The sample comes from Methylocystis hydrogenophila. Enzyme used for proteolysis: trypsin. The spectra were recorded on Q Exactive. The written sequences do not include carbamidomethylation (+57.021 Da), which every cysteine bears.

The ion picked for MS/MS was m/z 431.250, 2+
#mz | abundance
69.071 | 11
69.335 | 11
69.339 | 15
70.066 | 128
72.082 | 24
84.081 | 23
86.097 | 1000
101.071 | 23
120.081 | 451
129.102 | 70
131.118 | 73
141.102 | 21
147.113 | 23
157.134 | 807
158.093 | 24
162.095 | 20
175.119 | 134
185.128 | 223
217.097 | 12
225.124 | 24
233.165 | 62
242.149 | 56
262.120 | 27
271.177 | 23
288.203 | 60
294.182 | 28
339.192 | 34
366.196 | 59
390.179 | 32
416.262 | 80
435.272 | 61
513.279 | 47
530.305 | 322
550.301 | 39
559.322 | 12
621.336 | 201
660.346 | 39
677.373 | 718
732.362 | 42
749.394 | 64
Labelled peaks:
175.119 → y1
288.203 → y2
416.262 → y3
530.305 → y4
677.373 → y5
339.192 → y5(2+)
185.128 → b2
158.093 → y1-NH3
271.177 → y2-NH3
513.279 → y4-NH3
660.346 → y5-NH3
157.134 → a2
242.149 → internal QL
262.120 → internal FN
390.179 → internal FNQ
86.097 → L/I immonium
101.071 → Q immonium
120.081 → F immonium
Best candidate: ALFNQLR
Confidence: 99%
Calculated monoisotopic mass: 860.4868 Da | Explained intensity: 80% | Bonds covered: 5 of 6 | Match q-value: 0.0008 | Observed mass: 860.485 Da | Order taken from the database: A1-L2